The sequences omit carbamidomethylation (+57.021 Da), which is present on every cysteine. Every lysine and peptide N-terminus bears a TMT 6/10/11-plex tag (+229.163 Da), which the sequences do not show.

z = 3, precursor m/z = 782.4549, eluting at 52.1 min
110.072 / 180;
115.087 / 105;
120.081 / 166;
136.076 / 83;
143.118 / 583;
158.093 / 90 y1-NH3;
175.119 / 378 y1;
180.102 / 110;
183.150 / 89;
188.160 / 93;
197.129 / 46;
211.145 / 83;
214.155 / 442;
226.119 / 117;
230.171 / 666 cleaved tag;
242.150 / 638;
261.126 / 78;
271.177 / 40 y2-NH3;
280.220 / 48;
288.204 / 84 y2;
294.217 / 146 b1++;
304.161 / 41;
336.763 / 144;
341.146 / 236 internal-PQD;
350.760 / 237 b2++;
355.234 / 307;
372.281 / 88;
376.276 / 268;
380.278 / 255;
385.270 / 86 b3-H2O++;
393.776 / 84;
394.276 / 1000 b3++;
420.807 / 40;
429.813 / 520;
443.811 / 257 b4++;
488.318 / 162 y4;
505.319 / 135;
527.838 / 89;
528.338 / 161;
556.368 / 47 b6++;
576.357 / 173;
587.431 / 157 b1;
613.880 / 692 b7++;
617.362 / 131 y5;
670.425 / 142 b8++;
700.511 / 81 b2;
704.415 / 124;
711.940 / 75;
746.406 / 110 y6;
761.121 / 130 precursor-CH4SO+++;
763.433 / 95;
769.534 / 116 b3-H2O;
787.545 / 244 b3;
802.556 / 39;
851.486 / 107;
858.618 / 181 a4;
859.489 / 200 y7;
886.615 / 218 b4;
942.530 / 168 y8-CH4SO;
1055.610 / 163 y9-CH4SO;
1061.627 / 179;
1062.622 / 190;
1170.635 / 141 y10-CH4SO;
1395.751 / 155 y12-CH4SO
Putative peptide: KLSVPQDLM[Oxidation]IEELSLR
Confidence: 0.99
PTMs: oxidation on M9
Backbone bonds with an ion: 13 of 15
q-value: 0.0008
From protein: Myozenin-3 (Myoz3, Q8R4E4)
Position in protein: 29-44
Taxon: Mus musculus
Precursor neutral mass: 2344.343 Da
Order not shown by the fragments: P5-Q6, L13-S14

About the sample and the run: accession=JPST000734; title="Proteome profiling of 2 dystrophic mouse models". Source species: Mus musculus. Recorded for this sample: strain: C57BL/6 background; material: tibialis anterior muscle; health: mixed: healthy and Duchenne muscular dystrophy models; time: 16 weeks of age; multiplexed genotypes: wild type, mdx, mdx52 (3 mice each); fraction: IEF fraction 71. Enzyme: trypsin. Recorded with HCD fragmentation (instrument: Q Exactive).